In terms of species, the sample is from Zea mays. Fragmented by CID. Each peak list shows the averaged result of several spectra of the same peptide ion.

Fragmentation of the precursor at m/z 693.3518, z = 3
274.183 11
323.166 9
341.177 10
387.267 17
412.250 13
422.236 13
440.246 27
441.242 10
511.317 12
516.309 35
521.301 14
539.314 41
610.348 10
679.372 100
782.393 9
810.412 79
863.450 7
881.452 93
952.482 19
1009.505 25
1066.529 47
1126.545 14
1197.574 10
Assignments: y5 = 679.37; y6 = 810.41; y10 = 1066.53; b6 = 539.31; y4 = 516.31; b5 = 440.25; y9 = 1009.51; y8 = 952.48; y3 = 387.27; b6-H2O = 521.30; b13 = 1126.55; b5-H2O = 422.24; a5 = 412.25; a6 = 511.32; y2 = 274.18; b14 = 1197.57; b5 iso1 = 441.24; b4 = 341.18; b4-H2O = 323.17; b10-H2O = 863.45
Peptide: VSGPVVVADGMGGAAMYELVR
Estimated probability: 99%
Lower-ranked matches: nothing close
Calculated monoisotopic mass: 2077.0336 Da | Matched intensity: 82% | Bond coverage: 12 of 20 | Residues whose order the peaks leave open: V1-P4, V7-M11, V20-R21